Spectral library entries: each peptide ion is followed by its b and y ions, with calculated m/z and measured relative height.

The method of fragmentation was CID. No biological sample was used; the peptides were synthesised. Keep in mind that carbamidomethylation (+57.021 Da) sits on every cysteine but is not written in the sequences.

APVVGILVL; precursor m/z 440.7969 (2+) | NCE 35
749.492 (100) <b8>, 650.424 (20) <b7>, 613.428 (5) <y6>, 537.340 (25) <b6>, 514.360 (7) <y5>,
457.338 (2) <y4>, 424.255 (10) <b5>, 367.234 (7) <b4>, 344.254 (14) <y3>, 268.166 (4) <b3>,
231.170 (10) <y2>, 169.097 (2) <b2>, 132.102 (10) <y1>

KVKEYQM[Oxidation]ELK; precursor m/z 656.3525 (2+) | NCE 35
1183.603 (20) <y9>, 1165.592 (21) <b9>, 1084.534 (42) <y8>, 1052.508 (28) <b8>, 956.439 (53) <y7>,
923.466 (4) <b7>, 827.397 (40) <y6>, 776.430 (8) <b6>, 664.333 (4) <y5>, 648.372 (58) <b5>,
592.305 (100) <y9 2+>, 583.300 (28) <b9 2+>, 542.771 (96) <y8 2+>, 536.275 (11) <y4>, 526.758 (5) <b8 2+>,
485.308 (7) <b4>, 389.239 (3) <y3>, 356.266 (11) <b3>, 260.197 (27) <y2>, 228.171 (10) <b2>

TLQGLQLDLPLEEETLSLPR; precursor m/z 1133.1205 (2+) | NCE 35
1994.069 (3) <b18>, 1923.043 (2) <y17>, 1880.985 (3) <b17>, 1866.022 (1) <y16>, 1793.953 (6) <b16>,
1752.938 (9) <y15>, 1680.869 (2) <b15>, 1624.879 (18) <y14>, 1579.821 (3) <b14>, 1511.795 (30) <y13>,
1450.779 (1) <b13>, 1396.768 (26) <y12>, 1321.736 (3) <b12>, 1283.684 (100) <y11>, 1192.694 (2) <b11>,
1186.631 (2) <y10>, 1073.547 (6) <y9>, 1026.055 (15) <y18 2+>, 982.557 (21) <b9>, 944.505 (10) <y8>,
876.973 (1) <y15 2+>, 869.473 (11) <b8>, 815.462 (6) <y7>, 754.446 (5) <b7>, 686.420 (6) <y6>,
642.346 (2) <y11 2+>, 641.362 (4) <b6>, 585.372 (4) <y5>, 513.303 (4) <b5>, 472.288 (17) <y4>,
385.256 (5) <y3>

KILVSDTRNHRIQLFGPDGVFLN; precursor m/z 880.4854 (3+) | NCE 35
1256.177 (18) <y22 2+>, 1254.198 (25) <b22 2+>, 1206.615 (3) <y11>, 1199.635 (28) <y21 2+>, 1197.656 (87) <b21 2+>,
1143.093 (9) <y20 2+>, 1124.121 (100) <b20 2+>, 1093.559 (9) <y19 2+>, 1078.557 (3) <y10>, 1074.587 (15) <b19 2+>,
1046.077 (63) <b18 2+>, 1027.589 (3) <b9>, 992.529 (21) <y17 2+>, 965.473 (1) <y9>, 940.037 (7) <b16 2+>,
911.526 (21) <b15 2+>, 837.992 (16) <b14 2+>, 818.404 (4) <y8>, 806.933 (1) <y14 2+>, 781.450 (7) <b13 2+>,
761.383 (3) <y7>, 757.445 (1) <b7>, 717.420 (13) <b12 2+>, 660.878 (3) <b11 2+>, 656.398 (13) <b6>,
549.303 (1) <y5>, 393.213 (3) <y3>

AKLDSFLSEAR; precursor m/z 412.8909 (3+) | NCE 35
775.435 (11) <b7>, 662.351 (35) <b6>, 575.315 (18) <y5>, 519.267 (2) <y9 2+>, 515.282 (4) <b5>,
496.258 (14) <b9 2+>, 462.725 (24) <y8 2+>, 462.231 (100) <y4>, 431.737 (8) <b8 2+>, 428.250 (2) <b4>,
405.211 (1) <y7 2+>, 388.221 (65) <b7 2+>, 375.199 (19) <y3>, 361.695 (2) <y6 2+>, 331.679 (14) <b6 2+>,
313.223 (2) <b3>, 288.161 (23) <y5 2+>, 246.156 (13) <y2>, 231.619 (24) <y4 2+>, 200.139 (6) <b2>,
175.119 (1) <y1>, 157.115 (1) <b3 2+>

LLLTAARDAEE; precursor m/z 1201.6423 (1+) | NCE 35
1088.558 (2) <y10>, 1054.589 (100) <b10>, 975.474 (6) <y9>, 925.547 (12) <b9>, 862.390 (6) <y8>,
854.509 (46) <b8>, 761.342 (4) <y7>, 739.482 (14) <b7>, 690.305 (3) <y6>, 619.268 (2) <y5>,
583.381 (2) <b6>, 512.344 (2) <b5>

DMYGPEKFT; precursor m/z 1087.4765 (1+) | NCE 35
972.450 (48) <y8>, 968.418 (100) <b8>, 841.409 (13) <y7>, 821.350 (10) <b7>, 693.255 (5) <b6>,
678.346 (12) <y6>, 621.324 (7) <y5>, 395.229 (2) <y3>